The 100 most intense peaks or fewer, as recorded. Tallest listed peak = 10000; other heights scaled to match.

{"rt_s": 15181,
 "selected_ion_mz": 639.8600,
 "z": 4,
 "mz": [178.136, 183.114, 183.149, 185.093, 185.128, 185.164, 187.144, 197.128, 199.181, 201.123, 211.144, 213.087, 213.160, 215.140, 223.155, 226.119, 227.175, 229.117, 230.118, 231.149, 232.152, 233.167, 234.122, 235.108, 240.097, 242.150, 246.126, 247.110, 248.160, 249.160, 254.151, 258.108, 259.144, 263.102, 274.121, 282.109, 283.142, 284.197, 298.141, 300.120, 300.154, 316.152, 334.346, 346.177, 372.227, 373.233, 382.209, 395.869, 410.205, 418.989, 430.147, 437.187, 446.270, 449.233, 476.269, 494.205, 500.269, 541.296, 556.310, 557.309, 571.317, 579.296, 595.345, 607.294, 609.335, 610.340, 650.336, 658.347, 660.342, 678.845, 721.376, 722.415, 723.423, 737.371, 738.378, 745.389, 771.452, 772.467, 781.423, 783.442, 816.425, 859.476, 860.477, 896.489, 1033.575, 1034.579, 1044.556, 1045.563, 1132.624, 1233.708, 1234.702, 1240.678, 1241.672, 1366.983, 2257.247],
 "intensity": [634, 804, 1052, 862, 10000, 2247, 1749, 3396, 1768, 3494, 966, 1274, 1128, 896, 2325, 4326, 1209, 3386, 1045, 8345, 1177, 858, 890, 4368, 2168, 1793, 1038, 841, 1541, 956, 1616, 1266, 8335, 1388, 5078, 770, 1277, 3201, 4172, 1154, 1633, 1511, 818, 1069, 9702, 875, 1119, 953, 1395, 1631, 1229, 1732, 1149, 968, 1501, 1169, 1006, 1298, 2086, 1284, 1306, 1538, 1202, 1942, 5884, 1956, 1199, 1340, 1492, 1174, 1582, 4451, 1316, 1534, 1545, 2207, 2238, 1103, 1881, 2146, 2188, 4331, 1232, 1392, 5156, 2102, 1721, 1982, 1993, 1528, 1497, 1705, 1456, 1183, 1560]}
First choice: [+42.0106]-FALPSPQHILGLPVGQHIYLSAR
Chance of being right: 90%
Mods: acetylation on the N-terminus
Chemical formula: C120H186N32O30
Monoisotopic mass: 2555.4013 Da
Intensity explained: 14%
From protein: NADH-cytochrome b5 reductase 3 (CYB5R3, P00387)
Protein positions: 62-84
Measured neutral mass: 2555.411 Da
Order not shown by the fragments: F1-L12, P13-V14, G15-Q16, L20-R23
Fragment assignments: 446.270: y4+; 609.335: y5+; 722.415: y6+; 859.476: y7+; 1044.556: y9+; 1240.678: y11+; 610.340: y5+ isotope; 723.423: y6+ isotope; 860.477: y7+ isotope; 1045.563: y9+ isotope; 1241.672: y11+ isotope

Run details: Origin (species): Homo sapiens. Experimental condition: method: SILAC spike-in standard, Q Exactive LC-MS/MS. Cleaved with trypsin. Tandem mass spectra were obtained by HCD.